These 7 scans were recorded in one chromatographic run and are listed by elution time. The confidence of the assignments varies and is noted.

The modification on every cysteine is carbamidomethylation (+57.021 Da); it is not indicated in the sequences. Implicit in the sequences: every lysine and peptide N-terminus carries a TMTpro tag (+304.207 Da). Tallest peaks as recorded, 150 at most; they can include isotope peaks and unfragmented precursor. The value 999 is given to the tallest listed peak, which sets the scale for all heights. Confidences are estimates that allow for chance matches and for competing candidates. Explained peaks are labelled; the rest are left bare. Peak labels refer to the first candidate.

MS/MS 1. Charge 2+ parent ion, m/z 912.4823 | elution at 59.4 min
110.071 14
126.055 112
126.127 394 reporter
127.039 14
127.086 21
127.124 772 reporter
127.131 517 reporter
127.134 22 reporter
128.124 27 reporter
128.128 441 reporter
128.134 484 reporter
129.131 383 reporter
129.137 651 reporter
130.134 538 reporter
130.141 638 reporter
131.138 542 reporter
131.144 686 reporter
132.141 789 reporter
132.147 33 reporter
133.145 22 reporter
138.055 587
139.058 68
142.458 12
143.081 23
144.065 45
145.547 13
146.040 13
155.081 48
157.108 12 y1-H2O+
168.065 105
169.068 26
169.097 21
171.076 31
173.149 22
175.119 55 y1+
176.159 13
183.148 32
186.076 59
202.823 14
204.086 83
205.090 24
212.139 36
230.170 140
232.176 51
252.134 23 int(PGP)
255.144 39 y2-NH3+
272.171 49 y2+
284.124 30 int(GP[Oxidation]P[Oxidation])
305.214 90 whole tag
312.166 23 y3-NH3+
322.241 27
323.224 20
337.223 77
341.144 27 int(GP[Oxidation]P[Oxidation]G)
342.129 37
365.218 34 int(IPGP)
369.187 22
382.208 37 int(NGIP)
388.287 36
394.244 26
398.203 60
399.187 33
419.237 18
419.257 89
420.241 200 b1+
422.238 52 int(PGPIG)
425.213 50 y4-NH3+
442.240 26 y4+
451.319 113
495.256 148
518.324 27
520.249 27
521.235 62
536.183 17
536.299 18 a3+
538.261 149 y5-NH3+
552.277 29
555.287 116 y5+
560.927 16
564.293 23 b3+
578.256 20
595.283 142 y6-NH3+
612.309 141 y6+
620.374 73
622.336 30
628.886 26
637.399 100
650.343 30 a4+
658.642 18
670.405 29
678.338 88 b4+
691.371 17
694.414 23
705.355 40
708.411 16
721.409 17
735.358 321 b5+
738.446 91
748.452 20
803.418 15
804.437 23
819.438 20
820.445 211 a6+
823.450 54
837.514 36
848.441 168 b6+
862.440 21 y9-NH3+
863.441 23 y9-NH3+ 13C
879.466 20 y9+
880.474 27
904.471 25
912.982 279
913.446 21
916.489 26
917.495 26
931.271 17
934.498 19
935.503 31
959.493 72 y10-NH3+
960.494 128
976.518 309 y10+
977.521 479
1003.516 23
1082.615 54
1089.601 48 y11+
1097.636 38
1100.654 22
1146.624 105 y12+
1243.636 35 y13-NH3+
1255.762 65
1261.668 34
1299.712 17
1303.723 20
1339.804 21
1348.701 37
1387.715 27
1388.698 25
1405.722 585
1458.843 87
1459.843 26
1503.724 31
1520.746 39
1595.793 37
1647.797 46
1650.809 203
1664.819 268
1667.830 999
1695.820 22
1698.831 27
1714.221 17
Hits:
1. DGSNGIPGPIGP[Oxidation]P[Oxidation]GPR [75%]
2. another sequence or form [25%]
Neutral mass: 1822.950 Da

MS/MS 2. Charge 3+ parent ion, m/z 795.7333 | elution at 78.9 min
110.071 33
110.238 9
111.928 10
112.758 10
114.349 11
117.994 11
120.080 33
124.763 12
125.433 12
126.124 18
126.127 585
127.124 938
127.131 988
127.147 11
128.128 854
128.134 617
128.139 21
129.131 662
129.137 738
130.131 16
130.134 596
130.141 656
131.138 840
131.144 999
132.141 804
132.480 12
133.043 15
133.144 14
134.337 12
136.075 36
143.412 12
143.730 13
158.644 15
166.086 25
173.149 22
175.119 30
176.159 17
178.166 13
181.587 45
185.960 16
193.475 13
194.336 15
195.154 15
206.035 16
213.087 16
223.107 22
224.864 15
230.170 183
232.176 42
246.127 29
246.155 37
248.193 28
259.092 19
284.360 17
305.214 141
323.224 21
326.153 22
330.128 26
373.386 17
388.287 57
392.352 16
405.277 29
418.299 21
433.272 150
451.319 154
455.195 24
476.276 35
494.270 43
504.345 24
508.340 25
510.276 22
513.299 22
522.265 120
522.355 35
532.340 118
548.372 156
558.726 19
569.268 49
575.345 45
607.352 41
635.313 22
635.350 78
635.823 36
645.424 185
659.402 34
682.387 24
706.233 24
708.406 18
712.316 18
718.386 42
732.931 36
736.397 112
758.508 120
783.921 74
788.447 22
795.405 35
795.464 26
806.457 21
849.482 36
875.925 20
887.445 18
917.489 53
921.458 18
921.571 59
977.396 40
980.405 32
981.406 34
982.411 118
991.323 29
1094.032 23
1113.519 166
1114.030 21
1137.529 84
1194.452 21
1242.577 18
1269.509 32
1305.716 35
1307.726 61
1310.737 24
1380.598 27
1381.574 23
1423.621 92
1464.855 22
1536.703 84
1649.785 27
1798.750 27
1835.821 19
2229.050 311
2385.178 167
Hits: not identified
Neutral mass: 2384.178 Da

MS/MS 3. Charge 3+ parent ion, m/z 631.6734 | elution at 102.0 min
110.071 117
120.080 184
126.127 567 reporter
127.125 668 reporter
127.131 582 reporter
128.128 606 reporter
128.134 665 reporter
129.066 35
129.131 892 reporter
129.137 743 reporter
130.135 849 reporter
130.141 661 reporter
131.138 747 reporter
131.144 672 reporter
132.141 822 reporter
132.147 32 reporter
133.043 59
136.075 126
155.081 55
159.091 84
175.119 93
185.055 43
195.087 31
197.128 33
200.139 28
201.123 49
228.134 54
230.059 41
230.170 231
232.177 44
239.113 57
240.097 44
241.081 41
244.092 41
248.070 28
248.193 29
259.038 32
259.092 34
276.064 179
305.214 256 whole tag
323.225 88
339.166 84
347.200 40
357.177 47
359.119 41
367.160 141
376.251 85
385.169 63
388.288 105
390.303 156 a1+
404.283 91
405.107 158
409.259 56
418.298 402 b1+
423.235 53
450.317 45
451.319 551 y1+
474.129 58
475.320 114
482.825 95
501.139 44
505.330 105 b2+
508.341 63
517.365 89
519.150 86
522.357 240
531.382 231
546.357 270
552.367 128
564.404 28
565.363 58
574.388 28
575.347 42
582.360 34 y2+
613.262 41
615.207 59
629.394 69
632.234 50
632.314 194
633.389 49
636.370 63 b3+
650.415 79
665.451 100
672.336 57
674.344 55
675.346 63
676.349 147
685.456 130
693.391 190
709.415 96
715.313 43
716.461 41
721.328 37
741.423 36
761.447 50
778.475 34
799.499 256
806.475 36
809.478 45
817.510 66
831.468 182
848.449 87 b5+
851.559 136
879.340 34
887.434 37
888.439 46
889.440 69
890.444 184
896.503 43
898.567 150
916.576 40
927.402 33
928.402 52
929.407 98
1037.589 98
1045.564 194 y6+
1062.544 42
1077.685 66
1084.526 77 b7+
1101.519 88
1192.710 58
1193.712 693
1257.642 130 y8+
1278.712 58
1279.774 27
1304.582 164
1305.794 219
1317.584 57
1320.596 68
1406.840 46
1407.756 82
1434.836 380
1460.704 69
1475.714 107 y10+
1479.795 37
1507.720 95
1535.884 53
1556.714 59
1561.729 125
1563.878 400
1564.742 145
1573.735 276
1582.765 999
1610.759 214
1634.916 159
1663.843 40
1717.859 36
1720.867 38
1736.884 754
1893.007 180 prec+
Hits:
1. ISMPDVDLNMK with a sodium ion in place of a proton (+21.982 Da) (unlocalised) [40%]
2. another sequence or form [60%]
Neutral mass: 1891.998 Da

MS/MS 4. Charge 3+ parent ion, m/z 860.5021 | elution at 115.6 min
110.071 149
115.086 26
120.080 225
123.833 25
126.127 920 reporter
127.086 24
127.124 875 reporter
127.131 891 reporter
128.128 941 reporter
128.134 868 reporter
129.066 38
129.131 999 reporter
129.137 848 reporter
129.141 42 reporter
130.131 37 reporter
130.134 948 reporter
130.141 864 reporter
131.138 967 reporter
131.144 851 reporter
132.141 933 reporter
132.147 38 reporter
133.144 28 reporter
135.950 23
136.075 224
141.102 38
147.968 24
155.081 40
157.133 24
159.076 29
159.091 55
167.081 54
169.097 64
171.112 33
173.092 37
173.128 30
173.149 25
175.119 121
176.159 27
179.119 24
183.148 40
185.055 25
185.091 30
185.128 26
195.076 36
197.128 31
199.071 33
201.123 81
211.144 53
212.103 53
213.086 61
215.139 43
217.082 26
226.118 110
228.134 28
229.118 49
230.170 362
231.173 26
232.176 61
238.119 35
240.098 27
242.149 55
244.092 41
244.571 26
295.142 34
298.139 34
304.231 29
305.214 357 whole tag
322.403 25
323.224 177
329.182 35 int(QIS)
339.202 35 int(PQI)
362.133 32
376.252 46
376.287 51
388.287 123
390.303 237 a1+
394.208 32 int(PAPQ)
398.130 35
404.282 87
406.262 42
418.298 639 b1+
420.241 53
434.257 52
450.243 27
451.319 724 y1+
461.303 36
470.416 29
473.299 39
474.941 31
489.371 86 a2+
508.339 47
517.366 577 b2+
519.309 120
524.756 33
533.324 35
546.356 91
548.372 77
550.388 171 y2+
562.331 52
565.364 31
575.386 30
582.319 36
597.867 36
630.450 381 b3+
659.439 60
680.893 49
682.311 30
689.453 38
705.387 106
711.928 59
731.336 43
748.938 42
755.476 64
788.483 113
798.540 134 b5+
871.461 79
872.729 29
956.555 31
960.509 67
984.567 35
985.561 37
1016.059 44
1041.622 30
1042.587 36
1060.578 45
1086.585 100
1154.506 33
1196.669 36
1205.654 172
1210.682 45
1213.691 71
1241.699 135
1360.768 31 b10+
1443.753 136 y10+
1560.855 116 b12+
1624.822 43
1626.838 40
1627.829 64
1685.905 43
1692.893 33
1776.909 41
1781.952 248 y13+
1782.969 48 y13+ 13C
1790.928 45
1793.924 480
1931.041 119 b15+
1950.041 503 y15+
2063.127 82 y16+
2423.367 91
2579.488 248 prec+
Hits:
1. LVLPAPQISDAELQEVVK and a sodium ion in place of a proton (+21.982 Da), position not fixed by the fragments [90%]
Neutral mass: 2578.484 Da

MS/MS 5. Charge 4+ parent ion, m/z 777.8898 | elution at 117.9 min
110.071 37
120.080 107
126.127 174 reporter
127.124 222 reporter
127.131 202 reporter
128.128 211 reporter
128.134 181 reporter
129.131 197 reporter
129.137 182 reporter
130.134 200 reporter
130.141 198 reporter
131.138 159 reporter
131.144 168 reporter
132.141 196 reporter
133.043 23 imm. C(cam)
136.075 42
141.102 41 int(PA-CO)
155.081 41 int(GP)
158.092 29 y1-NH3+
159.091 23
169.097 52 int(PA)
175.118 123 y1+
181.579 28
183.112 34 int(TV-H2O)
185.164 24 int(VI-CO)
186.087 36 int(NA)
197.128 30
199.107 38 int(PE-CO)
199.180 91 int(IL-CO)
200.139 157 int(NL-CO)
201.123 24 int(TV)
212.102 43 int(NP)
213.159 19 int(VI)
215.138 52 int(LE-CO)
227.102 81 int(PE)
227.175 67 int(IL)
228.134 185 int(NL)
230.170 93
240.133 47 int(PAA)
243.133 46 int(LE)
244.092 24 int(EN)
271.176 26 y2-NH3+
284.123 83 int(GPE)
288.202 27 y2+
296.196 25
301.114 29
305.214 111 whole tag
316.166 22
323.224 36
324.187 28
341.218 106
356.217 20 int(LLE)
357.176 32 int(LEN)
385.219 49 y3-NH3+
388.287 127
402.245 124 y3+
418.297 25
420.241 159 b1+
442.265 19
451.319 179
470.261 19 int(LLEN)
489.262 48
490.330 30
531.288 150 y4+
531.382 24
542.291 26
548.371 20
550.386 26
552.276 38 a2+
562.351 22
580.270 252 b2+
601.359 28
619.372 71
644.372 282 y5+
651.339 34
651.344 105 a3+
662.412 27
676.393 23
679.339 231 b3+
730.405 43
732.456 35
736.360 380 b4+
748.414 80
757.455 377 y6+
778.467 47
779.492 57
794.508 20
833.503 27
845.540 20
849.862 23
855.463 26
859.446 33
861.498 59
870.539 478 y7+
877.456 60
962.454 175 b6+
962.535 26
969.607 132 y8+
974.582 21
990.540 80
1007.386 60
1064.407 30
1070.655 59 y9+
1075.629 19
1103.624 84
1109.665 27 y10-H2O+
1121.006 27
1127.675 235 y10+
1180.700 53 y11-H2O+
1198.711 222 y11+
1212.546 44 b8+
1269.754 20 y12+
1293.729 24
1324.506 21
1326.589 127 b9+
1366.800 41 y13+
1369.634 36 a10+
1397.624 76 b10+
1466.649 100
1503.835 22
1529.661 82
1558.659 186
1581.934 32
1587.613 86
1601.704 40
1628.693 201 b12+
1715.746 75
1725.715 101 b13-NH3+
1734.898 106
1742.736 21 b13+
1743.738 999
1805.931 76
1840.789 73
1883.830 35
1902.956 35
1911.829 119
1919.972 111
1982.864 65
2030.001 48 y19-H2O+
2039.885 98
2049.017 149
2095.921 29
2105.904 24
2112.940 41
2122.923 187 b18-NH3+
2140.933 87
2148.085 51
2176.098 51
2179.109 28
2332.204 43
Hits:
1. DCVGPEVENACANPAAGTVILLENLR + a sodium ion in place of a proton (+21.982 Da) (site open) [90%]
Species: Mus musculus; Neutral mass: 3107.530 Da

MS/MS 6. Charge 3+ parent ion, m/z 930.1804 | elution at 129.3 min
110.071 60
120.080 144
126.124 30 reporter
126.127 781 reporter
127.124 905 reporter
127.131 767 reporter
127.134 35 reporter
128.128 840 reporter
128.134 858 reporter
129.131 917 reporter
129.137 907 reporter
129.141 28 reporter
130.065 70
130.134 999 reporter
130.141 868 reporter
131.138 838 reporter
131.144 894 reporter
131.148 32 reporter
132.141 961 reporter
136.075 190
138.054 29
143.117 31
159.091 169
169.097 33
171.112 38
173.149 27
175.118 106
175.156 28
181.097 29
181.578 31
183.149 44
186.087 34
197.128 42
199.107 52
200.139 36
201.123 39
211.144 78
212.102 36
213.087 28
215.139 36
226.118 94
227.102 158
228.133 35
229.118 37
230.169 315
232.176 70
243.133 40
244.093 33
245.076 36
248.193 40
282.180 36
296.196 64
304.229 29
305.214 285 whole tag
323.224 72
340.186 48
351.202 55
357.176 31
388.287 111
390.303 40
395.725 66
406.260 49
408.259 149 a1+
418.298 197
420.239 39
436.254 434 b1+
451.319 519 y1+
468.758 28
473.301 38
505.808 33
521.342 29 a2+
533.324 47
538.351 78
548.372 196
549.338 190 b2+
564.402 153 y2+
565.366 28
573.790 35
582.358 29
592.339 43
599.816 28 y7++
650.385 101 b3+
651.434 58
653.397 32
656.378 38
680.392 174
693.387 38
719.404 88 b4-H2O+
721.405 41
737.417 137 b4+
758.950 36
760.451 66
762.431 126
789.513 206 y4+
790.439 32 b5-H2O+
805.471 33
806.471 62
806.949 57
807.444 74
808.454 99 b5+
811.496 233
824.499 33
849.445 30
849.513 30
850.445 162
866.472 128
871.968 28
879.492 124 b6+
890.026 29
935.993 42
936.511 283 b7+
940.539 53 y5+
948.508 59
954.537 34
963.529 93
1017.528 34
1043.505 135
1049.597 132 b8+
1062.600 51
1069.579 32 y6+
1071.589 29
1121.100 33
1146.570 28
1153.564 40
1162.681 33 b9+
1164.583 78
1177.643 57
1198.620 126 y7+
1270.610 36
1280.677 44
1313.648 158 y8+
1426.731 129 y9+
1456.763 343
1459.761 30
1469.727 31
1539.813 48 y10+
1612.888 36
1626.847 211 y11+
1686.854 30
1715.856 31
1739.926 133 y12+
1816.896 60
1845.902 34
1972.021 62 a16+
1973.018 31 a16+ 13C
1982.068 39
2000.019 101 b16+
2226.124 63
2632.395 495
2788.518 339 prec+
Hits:
1. MITSAAGIISLLDEEEPQLK + a sodium ion in place of a proton (+21.982 Da) (site open) [90%]
Species: Mus musculus; Neutral mass: 2787.519 Da

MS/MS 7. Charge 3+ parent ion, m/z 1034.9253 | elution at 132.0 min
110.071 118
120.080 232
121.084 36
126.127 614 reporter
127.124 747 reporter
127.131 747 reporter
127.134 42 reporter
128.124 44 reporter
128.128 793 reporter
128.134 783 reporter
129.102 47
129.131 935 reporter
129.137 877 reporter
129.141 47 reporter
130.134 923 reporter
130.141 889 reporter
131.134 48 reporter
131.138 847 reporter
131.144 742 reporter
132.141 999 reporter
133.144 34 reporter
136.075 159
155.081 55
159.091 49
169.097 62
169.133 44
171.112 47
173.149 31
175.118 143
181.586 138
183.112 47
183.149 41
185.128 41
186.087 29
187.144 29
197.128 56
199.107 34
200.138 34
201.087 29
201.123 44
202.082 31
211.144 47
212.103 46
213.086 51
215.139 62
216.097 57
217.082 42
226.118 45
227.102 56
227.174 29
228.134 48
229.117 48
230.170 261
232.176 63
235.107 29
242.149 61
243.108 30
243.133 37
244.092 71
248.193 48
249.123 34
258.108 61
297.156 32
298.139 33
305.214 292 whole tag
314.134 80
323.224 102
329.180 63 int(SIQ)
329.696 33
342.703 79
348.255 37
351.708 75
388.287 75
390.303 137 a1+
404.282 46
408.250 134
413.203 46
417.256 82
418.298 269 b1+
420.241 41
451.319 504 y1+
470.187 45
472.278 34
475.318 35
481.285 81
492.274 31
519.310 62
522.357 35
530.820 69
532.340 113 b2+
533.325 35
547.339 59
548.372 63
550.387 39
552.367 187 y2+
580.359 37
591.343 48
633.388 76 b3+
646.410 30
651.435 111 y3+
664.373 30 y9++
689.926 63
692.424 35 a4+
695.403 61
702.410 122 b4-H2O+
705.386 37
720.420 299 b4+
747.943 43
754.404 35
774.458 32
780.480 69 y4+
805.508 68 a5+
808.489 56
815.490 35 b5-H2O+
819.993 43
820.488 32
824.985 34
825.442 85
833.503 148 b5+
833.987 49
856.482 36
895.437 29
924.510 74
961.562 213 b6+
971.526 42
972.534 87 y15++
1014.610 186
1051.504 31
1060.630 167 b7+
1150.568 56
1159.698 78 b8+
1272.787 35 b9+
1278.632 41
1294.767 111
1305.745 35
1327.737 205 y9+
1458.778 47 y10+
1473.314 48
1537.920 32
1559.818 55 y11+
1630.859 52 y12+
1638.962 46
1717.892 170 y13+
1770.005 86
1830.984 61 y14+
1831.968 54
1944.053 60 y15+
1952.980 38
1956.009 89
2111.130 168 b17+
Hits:
1. LNTSIQVVLLSATMPTDVLEVTK with a sodium ion in place of a proton (+21.982 Da) (unlocalised) [90%]
Species: Mus musculus; Neutral mass: 3101.754 Da

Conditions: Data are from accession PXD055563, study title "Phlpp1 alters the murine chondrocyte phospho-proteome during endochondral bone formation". Sample: Mus musculus. Sample conditions: material: chondrocytes; extract: total protein (unenriched); fraction: 09. The proteins had been digested by trypsin. Instrument | Orbitrap Fusion Lumos.